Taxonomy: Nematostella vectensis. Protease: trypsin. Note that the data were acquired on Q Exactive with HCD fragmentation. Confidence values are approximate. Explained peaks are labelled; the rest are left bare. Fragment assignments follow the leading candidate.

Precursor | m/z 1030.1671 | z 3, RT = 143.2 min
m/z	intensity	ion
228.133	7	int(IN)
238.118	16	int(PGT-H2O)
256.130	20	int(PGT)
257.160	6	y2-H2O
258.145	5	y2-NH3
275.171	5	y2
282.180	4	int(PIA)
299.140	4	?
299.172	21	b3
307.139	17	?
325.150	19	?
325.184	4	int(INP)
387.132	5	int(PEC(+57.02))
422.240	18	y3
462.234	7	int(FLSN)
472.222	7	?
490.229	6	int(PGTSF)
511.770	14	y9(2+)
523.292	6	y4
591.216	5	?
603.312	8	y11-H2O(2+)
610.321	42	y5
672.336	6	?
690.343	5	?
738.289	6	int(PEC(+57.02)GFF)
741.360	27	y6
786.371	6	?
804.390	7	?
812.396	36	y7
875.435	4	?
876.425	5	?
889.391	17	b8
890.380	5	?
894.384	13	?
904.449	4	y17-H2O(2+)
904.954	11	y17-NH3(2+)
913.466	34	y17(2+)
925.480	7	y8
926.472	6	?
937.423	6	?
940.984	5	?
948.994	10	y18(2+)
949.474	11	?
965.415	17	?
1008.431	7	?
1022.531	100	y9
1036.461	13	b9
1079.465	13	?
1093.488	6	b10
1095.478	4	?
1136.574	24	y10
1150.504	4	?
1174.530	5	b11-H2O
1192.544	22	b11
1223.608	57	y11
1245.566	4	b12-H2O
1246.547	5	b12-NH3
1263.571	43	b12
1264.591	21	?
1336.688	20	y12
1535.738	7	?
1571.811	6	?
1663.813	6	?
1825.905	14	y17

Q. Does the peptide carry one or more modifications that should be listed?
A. Yes. Modification(s): carbamidomethylation on C6.

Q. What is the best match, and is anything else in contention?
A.
- AINPEC(+57.02)GFFGVAPGTSFLSNPIAMSTFQK	high

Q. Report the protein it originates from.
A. phosphoenolpyruvate carboxykinase (GTP) (NEMVEDRAFT_v1g166171, A7S417), residues 321 to 349.